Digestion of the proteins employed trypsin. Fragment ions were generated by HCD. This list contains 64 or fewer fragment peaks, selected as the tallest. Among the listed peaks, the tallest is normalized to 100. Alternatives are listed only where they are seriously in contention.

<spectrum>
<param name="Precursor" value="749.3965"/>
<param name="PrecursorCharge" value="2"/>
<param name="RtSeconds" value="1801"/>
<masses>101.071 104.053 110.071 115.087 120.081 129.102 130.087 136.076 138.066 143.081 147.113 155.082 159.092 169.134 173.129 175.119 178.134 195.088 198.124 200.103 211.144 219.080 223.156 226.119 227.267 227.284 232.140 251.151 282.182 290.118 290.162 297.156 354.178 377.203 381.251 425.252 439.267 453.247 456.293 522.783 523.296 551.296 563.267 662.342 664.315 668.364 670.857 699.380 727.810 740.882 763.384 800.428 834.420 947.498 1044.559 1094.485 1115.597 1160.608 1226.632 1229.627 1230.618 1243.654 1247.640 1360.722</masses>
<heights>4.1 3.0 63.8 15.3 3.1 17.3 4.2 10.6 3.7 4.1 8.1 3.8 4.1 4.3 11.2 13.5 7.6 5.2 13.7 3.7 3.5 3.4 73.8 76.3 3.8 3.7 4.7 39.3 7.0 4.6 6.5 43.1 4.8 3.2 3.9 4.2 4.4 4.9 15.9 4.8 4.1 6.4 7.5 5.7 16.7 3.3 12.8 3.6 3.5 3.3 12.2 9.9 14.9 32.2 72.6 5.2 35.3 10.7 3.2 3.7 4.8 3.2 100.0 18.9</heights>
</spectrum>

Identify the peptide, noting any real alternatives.
HISNVFTNEPALR - very strong

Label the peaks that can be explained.
110.071 [Imm-H] | 120.081 [Imm-F] | 175.119 [y1] | 223.156 [a2] | 251.151 [b2] | 282.182 [PAL internal] | 439.267 [y4-NH3] | 456.293 [y4] | 523.296 [a5] | 551.296 [b5] | 662.342 [b12++] | 699.380 [y6] | 740.882 [p-NH3++] | 800.428 [y7] | 947.498 [y8] | 1160.608 [y10] | 1229.627 [y11-H2O] | 1230.618 [y11-NH3] | 1247.640 [y11] | 1360.722 [y12]